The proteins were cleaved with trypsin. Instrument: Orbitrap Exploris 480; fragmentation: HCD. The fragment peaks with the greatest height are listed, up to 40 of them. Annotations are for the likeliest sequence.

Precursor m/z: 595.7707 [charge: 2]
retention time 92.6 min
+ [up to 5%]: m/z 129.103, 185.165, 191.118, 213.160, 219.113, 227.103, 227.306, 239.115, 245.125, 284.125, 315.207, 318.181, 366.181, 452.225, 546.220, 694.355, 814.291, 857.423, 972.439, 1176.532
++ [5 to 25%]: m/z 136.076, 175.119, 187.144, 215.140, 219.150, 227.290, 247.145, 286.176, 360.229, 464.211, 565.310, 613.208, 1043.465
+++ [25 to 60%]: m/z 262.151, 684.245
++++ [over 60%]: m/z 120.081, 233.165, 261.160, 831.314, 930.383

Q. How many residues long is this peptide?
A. Residues: 10.

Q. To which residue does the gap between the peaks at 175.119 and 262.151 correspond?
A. Difference 87.032, in line with serine (S) (residue mass 87.032).

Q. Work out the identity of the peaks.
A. y1 +R = 175.119 | y2 +S = 262.151 | y4 +SD = 464.211 | y5 +C[+45.9877] = 613.208 | y6 +A = 684.245 | y7 +F = 831.314 | y8 +V = 930.383 | y9 +L = 1043.465 | b2 +FL = 261.160 | b3 +V = 360.229 | y2-NH3 = 245.125 | y7-NH3 = 814.291 | a2 = 233.165 | internal LV-CO = 185.165 | internal FA-CO = 191.118 | internal LV = 213.160 | internal FA = 219.113 | internal VF-CO = 219.150 | internal VF = 247.145 | internal VFA = 318.181 | imm F = 120.081

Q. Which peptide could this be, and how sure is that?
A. FLVFAC[+45.9877]SDSR
ID confidence: 99%

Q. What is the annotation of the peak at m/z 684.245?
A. For m/z 684.245, the assignment is y6: the last 6 residues (ACSDSR), charge 1+.